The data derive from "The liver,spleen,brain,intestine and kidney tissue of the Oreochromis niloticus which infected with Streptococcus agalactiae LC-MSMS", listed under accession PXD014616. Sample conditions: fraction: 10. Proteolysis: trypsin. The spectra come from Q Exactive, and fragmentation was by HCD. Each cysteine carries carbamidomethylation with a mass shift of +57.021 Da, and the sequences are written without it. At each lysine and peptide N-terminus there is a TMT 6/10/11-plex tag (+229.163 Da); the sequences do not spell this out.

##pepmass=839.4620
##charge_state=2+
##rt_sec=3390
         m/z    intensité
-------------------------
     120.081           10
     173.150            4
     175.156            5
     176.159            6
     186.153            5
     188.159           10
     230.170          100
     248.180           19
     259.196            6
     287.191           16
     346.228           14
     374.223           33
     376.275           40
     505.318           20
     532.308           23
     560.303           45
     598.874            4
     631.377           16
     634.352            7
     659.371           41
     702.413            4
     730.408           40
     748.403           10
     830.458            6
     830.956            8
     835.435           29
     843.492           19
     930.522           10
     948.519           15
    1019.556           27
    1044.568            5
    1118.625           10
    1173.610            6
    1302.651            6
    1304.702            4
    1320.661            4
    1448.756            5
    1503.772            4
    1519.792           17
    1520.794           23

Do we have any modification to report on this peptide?
No, none to report.

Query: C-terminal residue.
K (lysine).

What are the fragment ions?
230.170: intact tag | 259.196: a1 | 287.191: b1 | 346.228: a2 | 374.223: b2 | 376.275: y1 | 505.318: y2 | 532.308: a3 | 560.303: b3 | 631.377: a4 | 659.371: b4 | 702.413: a5 | 730.408: b5 | 748.403: y4 | 830.458: precursor-H2O^2+ | 830.956: precursor-NH3^2+ | 835.435: y5 | 843.492: b6 | 930.522: b7 | 948.519: y6 | 1019.556: y7 | 1044.568: b8 | 1118.625: y8 | 1173.610: b9 | 1302.651: b10 | 1304.702: y9

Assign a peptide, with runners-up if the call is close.
GSWVALSNEEK [firm]